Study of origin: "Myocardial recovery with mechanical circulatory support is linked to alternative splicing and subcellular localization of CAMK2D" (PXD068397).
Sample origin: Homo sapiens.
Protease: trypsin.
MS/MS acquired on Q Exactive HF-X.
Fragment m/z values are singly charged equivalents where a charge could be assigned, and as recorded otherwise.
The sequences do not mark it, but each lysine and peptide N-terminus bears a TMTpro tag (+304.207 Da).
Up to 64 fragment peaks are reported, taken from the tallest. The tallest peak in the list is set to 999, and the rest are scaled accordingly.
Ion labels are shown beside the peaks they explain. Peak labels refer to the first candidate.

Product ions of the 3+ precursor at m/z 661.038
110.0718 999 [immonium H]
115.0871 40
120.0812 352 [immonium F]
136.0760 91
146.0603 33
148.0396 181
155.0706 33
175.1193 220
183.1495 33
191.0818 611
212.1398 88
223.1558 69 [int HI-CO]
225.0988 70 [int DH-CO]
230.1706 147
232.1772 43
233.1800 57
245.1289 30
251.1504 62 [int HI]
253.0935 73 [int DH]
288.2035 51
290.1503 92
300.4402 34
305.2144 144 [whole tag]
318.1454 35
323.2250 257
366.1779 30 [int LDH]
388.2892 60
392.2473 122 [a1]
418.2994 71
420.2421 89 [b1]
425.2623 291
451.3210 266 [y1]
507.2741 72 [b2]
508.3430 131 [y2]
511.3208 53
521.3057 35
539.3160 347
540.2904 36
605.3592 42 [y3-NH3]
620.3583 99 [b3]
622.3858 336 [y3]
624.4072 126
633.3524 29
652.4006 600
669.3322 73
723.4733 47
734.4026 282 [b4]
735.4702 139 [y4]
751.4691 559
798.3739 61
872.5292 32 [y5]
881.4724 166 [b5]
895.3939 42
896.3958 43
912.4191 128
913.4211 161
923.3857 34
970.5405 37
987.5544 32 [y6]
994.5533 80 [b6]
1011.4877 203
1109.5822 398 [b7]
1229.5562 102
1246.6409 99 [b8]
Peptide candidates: {"DSINFLDHINGK": "99%"}
Elemental formula: C76[13C]14H143N19[15N]4O26
Calculated monoisotopic mass: 1980.0926 Da
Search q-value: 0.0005
Protein's organism: Homo sapiens
Neutral mass: 1980.092 Da